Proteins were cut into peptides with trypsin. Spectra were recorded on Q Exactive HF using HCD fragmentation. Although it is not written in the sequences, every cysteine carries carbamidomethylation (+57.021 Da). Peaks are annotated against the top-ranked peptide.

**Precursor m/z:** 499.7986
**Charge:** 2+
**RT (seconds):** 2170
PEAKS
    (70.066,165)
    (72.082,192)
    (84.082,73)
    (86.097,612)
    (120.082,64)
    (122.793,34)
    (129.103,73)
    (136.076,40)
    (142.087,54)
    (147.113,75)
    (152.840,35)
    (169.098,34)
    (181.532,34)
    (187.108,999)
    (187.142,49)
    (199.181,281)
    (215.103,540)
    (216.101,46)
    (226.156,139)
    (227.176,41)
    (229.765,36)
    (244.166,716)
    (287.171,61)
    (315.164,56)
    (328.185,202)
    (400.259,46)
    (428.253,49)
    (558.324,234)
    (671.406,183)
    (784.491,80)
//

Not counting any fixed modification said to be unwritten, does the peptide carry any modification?
Negative.

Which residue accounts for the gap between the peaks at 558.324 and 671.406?
The gap is 113.082, which matches leucine or isoleucine (L/I), residue mass 113.084.

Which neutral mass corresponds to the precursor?
997.583 Da, from (m/z − 1.00728) × 2.

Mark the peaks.
immonium P 70.066, immonium V 72.082, immonium K-NH3 84.082, immonium L/I 86.097, y1-H2O 129.103, y1 147.113, a2 187.108, LI-CO internal 199.181, b2 215.103, y2-H2O 226.156, LI internal 227.176, y2 244.166, SAGV internal 315.164, b3 328.185, y4 400.259, y6 558.324, y7 671.406, y8 784.491

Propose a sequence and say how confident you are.
DVLISAGVPK
Conf.: 99%

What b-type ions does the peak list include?
b2 and b3.